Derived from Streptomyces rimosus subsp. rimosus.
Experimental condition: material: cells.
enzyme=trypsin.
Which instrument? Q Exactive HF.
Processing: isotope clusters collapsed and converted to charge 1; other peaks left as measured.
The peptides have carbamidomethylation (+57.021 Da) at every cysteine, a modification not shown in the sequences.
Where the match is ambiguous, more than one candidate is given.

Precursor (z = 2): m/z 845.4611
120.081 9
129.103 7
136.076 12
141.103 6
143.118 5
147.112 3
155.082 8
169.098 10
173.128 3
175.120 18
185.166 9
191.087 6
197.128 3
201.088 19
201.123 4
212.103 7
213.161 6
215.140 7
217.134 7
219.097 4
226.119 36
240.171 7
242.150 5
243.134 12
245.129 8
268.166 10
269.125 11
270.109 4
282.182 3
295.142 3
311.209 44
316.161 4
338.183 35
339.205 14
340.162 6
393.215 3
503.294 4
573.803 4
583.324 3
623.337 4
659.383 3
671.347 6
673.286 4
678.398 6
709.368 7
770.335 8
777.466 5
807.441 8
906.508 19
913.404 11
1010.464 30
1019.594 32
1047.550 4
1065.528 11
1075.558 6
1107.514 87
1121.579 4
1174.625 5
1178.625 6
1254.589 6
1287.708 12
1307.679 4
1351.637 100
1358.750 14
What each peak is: 1019.59: b10, 201.09: y2-H2O, 906.51: b9, 1358.75: b14, 1287.71: b13, 185.17: a2, 213.16: b2, 678.40: b7, 777.47: b8, 219.10: y2, 282.18: b3-H2O
Candidate sequences:
- LVSLGAHVELPNGALEA (confidence 0.99)
PTMs: none
Theoretical neutral mass: 1688.9097 Da
Precursor mass error: -1.2 ppm
Bond coverage: 8 of 16
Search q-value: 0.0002
Protein's organism: Streptomyces rimosus